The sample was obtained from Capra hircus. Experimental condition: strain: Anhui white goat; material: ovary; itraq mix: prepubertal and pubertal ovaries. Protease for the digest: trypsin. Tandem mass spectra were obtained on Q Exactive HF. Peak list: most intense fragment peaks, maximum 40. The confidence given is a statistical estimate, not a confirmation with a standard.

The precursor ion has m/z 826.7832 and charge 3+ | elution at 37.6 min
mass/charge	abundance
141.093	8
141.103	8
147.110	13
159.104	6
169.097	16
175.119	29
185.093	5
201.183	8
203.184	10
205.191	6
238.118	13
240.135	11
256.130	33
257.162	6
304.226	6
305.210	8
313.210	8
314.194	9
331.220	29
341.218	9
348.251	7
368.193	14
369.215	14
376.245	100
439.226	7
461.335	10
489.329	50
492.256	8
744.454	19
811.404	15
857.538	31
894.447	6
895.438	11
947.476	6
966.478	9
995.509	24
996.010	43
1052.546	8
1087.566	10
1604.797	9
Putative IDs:
1. [iTRAQ8plex]-AIPSALPAAQAAEAPGTGPGDRR, very likely
Modifications: an iTRAQ 8-plex tag on the N-terminus | Intensity explained: 85% | Cleavages seen: 7 of 22 | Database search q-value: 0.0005 | Peptide ends: one end was not made by the enzyme
Assignments: 141.103 [PA-28 internal], 169.097 [PA internal], 175.119 [y1], 185.093 [PS internal], 238.118 [PSA-18 internal], 240.135 [PAA internal], 256.130 [PSA internal], 305.210 [cleaved tag], 313.210 [y2-18], 314.194 [y2-17], 331.220 [y2], 348.251 [a1], 368.193 [PAAQ internal], 369.215 [IPSA internal], 376.245 [b1], 439.226 [PAAQA internal], 461.335 [a2], 489.329 [b2], 492.256 [y10^2+], 744.454 [b5], 811.404 [y17^2+], 857.538 [b6], 894.447 [y9-18], 895.438 [y9-17], 966.478 [y10-17], 995.509 [y21^2+], 996.010 [y21^2+ M+1], 1604.797 [y17-17]